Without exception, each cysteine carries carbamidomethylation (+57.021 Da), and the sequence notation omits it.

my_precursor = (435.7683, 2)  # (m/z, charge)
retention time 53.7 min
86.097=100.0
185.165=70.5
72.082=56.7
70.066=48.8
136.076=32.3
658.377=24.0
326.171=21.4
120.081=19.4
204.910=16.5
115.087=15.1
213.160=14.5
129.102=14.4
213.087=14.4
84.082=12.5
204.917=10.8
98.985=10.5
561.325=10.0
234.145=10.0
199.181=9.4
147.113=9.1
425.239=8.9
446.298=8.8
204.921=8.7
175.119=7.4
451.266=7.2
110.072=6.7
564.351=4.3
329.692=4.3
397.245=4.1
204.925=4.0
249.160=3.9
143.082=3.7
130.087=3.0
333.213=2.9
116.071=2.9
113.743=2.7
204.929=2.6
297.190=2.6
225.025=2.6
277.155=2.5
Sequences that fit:
#1 VLPDLSVK [about even]
#2 VLPDLVSK [less likely]
The fragments do not clearly separate these candidates.
Neutral mass: 869.522 Da
Peak annotations for the leading candidate: 70.07 = imm P; 72.08 = imm V; 84.08 = imm K-NH3; 86.10 = imm L/I; 129.10 = y1-H2O; 130.09 = y1-NH3; 147.11 = y1; 185.17 = a2; 213.09 = PD internal; 213.16 = b2; 326.17 = LPD internal; 329.69 = y6++; 333.21 = y3; 397.25 = a4; 425.24 = b4; 446.30 = y4; 561.33 = y5; 658.38 = y6

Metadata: The digest was prepared with trypsin. The instrument was Q Exactive.